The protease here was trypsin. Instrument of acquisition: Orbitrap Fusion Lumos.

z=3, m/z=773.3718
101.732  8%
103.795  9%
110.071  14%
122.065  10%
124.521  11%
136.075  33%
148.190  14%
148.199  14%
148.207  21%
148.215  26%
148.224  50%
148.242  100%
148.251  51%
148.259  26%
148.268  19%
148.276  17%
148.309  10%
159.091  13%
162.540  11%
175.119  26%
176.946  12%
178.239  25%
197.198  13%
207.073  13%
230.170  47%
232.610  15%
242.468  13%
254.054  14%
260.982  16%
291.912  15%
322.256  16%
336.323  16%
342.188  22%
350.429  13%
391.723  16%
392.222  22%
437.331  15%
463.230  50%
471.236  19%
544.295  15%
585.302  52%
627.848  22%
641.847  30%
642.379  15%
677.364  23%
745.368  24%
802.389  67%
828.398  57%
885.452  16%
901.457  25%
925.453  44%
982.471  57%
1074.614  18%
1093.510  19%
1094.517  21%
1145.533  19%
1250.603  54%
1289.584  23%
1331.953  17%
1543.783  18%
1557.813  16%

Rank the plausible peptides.
(+229.16)-AENNSGVGASGYGPPGPTWDR [99%]

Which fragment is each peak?
175.119: y1; 828.398: y7; 925.453: y8; 463.230: y8^2+; 982.471: y9; 1145.533: y10; 1289.584: y12; 544.295: b3; 745.368: b5; 802.389: b6; 901.457: b7; 136.075: Y immonium; 159.091: W immonium; 230.170: intact tag

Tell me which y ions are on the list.
y1, y7, y8, y9, y10 and y12.

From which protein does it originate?
RNA helicase (DHX9, A0ABI7WE28), residues 122 to 142.

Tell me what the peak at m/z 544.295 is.
The signal at m/z 544.295 is annotated b3: the first 3 residues (AEN), charge 1+.